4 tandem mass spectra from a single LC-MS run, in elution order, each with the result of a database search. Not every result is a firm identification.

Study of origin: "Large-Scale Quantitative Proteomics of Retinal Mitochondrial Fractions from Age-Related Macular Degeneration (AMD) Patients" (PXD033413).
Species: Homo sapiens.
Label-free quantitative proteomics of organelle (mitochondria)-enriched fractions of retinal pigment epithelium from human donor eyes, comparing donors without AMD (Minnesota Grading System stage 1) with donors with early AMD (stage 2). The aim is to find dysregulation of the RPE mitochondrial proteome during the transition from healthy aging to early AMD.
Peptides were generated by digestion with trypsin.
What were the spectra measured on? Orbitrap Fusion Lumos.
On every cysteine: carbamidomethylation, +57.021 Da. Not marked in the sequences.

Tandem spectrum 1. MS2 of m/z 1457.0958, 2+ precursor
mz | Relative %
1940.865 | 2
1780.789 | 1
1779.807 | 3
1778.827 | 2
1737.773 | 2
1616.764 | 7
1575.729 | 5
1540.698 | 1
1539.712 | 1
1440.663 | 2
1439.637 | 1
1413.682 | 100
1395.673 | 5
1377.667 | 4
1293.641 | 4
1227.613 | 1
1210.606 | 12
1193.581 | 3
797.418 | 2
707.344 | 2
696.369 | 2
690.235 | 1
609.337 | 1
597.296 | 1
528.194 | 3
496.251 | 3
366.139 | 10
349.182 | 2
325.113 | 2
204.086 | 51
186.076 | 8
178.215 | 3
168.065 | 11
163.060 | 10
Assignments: none made
Interpretation: none found

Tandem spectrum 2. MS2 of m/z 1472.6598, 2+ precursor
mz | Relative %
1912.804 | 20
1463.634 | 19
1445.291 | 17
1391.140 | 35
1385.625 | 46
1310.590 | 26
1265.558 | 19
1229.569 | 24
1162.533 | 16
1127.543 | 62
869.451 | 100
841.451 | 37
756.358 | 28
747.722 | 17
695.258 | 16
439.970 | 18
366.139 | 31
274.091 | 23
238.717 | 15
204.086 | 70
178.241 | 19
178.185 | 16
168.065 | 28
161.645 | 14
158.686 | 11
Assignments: none made
Interpretation: no peptide assigned

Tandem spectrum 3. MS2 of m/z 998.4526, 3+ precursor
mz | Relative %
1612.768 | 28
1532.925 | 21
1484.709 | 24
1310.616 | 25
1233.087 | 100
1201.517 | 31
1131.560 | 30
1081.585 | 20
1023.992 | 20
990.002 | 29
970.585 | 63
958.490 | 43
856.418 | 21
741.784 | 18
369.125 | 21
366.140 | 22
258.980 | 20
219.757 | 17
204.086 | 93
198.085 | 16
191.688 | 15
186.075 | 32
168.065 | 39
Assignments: none made
Interpretation: unknown

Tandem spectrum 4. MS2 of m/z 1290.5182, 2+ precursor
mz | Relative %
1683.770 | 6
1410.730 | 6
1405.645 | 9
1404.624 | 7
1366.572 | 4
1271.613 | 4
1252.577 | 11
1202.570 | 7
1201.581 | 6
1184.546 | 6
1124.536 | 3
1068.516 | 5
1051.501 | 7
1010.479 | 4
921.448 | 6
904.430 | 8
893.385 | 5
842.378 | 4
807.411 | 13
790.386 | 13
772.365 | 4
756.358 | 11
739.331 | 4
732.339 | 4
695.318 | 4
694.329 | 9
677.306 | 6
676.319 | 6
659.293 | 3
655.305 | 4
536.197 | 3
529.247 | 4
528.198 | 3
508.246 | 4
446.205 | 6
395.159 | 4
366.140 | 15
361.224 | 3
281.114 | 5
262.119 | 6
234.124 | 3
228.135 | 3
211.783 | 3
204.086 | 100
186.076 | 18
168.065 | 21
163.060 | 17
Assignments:
y6	739.331
b2	228.135
HexNAc-2H2O	168.065
HexNAc-H2O	186.076
HexNAc	204.086
HexHexNAc	366.140
Hex2HexNAc	528.198
Y1+Fuc	1201.581
Y2+Fuc	1404.624
Interpretation: INYTEGR plus an N-glycan near 1728 Da; its composition is open, probability 0.90